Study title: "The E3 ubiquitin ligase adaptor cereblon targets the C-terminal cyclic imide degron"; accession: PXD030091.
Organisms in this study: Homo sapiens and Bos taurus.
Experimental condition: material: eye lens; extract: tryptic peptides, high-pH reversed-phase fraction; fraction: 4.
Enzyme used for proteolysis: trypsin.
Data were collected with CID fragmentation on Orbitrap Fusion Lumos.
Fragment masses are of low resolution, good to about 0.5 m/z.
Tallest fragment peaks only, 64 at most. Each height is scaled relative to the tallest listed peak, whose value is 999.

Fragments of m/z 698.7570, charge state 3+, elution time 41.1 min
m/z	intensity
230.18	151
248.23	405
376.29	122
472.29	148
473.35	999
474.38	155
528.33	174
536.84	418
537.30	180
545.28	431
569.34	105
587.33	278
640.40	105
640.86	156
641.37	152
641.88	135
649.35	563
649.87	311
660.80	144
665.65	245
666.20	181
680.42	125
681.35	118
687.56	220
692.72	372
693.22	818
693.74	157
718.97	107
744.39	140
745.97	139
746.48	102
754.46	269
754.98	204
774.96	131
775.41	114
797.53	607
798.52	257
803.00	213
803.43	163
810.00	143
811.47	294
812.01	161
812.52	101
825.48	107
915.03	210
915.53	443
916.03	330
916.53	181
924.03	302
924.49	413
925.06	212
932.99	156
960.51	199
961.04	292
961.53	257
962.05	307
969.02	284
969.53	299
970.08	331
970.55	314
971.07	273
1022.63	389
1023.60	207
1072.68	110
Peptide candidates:
* [TMT6plex]-QTQAGK[TMT6plex]PQPLNPK[TMT6plex], probability 99%
PTMs: a TMT 6/10/11-plex tag on the N-terminus, a TMT 6/10/11-plex tag on K6 and a TMT 6/10/11-plex tag on K13
Calculated mass: 2093.2566 Da
Marked peaks: 473.35 -> y2, 797.53 -> y5, 649.35 -> b8++, 536.84 -> b6++, 1022.63 -> y7, 692.72 -> prec-H2O+++, 811.47 -> b11++, 587.33 -> y3 or b3, 754.46 -> b10++ or y10++, 798.52 -> y5 isotope, 1023.60 -> y7 isotope, 474.38 -> y2 isotope, 641.37 -> b4-NH3, 376.29 -> y1, 1072.68 -> b6, 718.97 -> y9++, 640.40 -> b4-H2O or b8-H2O++, 569.34 -> b3-H2O or y3-H2O